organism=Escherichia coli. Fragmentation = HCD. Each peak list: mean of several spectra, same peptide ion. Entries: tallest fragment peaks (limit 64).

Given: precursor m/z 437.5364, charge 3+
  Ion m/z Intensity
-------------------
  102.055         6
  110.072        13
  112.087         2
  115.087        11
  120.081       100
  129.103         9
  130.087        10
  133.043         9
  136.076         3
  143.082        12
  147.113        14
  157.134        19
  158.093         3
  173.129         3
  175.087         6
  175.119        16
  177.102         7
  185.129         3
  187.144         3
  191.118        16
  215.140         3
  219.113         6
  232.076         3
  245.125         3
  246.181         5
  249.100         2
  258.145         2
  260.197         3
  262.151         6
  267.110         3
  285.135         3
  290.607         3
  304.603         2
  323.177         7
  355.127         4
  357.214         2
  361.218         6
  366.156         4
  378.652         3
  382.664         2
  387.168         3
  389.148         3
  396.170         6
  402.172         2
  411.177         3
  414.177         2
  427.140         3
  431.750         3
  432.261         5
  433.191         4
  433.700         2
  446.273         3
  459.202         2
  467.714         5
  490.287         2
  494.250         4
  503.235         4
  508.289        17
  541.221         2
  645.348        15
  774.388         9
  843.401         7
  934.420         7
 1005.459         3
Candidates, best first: {"FSAAC[Carbamidomethyl]EHFVSR": "99%"}
Formula: C57H83N17O17S | Residues whose order the peaks leave open: F1-A3
Labelled peaks: {"102.055": "Imm-E", "110.072": "Imm-H", "112.087": "Imm-R-NH3", "115.087": "int. AA-CO", "120.081": "Imm-F", "133.043": "Imm-C(cam)", "143.082": "int. AA", "158.093": "y1-NH3", "175.119": "y1", "232.076": "int. AC[Carbamidomethyl]", "245.125": "y2-NH3", "249.100": "int. EH-H2O", "262.151": "y2", "267.110": "int. EH", "285.135": "int. HF", "323.177": "y5(2+)", "361.218": "y3", "396.170": "int. EHF-H2O", "414.177": "int. EHF", "427.140": "int. C[Carbamidomethyl]EH", "459.202": "y7-NH3(2+)", "467.714": "y7(2+)", "503.235": "y8(2+)", "508.289": "y4", "645.348": "y5", "774.388": "y6", "934.420": "y7", "1005.459": "y8"}